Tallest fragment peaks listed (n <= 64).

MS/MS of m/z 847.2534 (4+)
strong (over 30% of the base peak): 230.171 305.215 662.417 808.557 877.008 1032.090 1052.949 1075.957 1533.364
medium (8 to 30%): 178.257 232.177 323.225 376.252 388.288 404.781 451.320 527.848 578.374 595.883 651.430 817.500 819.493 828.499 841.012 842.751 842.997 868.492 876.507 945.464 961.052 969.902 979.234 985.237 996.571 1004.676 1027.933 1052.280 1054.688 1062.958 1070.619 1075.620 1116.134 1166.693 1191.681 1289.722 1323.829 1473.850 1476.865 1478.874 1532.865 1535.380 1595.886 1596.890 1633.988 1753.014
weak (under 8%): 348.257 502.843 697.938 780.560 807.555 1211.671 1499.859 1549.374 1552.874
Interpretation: (+304.21)-AK(+304.21)PVWYAGRDPAAAPATGNK(+304.21)K(+304.21)
Chance of being right: 99%
Chemical formula: C130[13C]28H253N33[15N]8O39; Theoretical neutral mass: 3384.9777 Da; Cleavages seen: 12 of 20; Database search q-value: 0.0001; From protein: 2-oxoglutarate dehydrogenase complex component E1 (Ogdh, Q60597); Precursor neutral mass: 3384.984 Da
Marked peaks:
y1 451.320
y4 1054.688
y4++ 527.848
y5++ 578.374
y7 1323.829
y7++ 662.417
y8++ 697.938
y11 1633.988
y11++ 817.500
y19++ 1289.722
b1 376.252
b2 808.557
b2++ 404.781
b4 1004.676
b4++ 502.843
b5++ 595.883
b9++ 819.493
b10 1753.014
b10++ 877.008
b12++ 961.052
b13++ 996.571
b14++ 1032.090
b16++ 1116.134
b20+++ 979.234
b10-NH3++ 868.492
a1 348.257
a2 780.560
parent-H2O++++ 842.751
parent-NH3++++ 842.997
whole tag 305.215

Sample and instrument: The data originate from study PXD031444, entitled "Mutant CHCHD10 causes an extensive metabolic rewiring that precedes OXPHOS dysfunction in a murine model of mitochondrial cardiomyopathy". Taxon: Mus musculus. Sample conditions: material: heart. Enzyme used for proteolysis: trypsin. The mass spectrometer used was Orbitrap Fusion Lumos, with HCD as the fragmentation method.